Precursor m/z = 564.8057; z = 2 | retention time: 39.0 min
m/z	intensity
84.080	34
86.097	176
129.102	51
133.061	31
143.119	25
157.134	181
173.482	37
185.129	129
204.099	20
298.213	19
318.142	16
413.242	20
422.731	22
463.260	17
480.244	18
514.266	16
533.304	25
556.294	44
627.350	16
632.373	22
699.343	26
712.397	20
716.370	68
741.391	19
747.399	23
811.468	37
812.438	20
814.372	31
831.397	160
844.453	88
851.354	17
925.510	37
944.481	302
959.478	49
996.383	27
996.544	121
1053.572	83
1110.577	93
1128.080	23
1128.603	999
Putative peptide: ALLDGKNVNAGG
ID confidence: 0.99
Mods: none; Chemical formula: C47H81N15O17; Mass error: +3.0 ppm; Explained intensity: 81%; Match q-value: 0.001; From protein: Non-selective voltage-gated ion channel VDAC1 (VDAC1, P21796); Protein positions: 261-272; Neutral mass: 1127.597 Da
Assigned peaks:
84.080 K-NH3 immonium
86.097 L/I immonium
133.061 y2
157.134 a2
185.129 b2
204.099 y3
298.213 b3
318.142 y4
413.242 b4
463.260 b9²⁺
556.294 parent-NH3²⁺
699.343 y8-NH3
712.397 b7
716.370 y8
811.468 b8
814.372 y9-NH3
831.397 y9
925.510 b9
944.481 y10
996.544 b10
1053.572 b11
1128.603 parent

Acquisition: This sample is of Homo sapiens origin. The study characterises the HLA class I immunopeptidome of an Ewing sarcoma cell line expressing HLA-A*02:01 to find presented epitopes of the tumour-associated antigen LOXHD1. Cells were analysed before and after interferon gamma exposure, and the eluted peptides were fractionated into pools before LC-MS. The sample: run type: fraction series; strain: SK-N-MC expressing HLA-A*02:01; material: cells; health: Ewing sarcoma; treatment: untreated; extract: HLA class I peptides (bb7.2 immunoprecipitation); fraction: 2. No digest: the peptides were measured without adding a protease. For these measurements the instrument was Orbitrap Fusion.